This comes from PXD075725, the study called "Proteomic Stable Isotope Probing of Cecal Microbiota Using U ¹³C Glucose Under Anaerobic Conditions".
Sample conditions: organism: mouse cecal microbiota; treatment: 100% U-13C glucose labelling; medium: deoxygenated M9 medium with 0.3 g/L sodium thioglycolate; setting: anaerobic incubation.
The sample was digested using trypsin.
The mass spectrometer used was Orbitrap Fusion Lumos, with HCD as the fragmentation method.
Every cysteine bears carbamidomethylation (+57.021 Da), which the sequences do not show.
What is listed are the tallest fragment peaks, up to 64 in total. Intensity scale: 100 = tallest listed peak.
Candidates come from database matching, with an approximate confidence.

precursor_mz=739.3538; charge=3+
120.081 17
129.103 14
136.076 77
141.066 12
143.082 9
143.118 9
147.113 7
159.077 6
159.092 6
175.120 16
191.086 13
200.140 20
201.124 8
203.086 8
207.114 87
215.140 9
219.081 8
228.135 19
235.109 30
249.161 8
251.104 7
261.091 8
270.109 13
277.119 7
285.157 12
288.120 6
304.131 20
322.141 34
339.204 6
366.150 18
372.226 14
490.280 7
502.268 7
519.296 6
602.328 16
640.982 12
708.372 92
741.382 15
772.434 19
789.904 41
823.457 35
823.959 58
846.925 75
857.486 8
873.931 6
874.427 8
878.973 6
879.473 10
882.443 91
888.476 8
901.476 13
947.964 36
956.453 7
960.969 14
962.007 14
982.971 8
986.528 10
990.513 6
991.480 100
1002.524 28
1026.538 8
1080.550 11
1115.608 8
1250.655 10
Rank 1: AYSMANYPEEGDRIMLTVR - 0.90
Chemical formula: C95H150N26O31S2
Calculated monoisotopic mass: 2215.0402 Da
Intensity explained: 59%
Bonds covered: 7 of 18
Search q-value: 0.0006
Ion assignments:
136.076: imm(Y)
175.120: y1
191.086: int SM-CO
201.124: int TV
203.086: int MA
207.114: a2
215.140: int LT
219.081: int SM
235.109: b2
251.104: int YS
304.131: b3-H2O
322.141: b3
708.372: y12 2+
789.904: y13 2+
846.925: y14 2+
873.931: y15-NH3 2+
874.427: y15-NH3 2+ iso1
882.443: y15 2+
947.964: y16 2+
982.971: y17-NH3 2+
991.480: y17 2+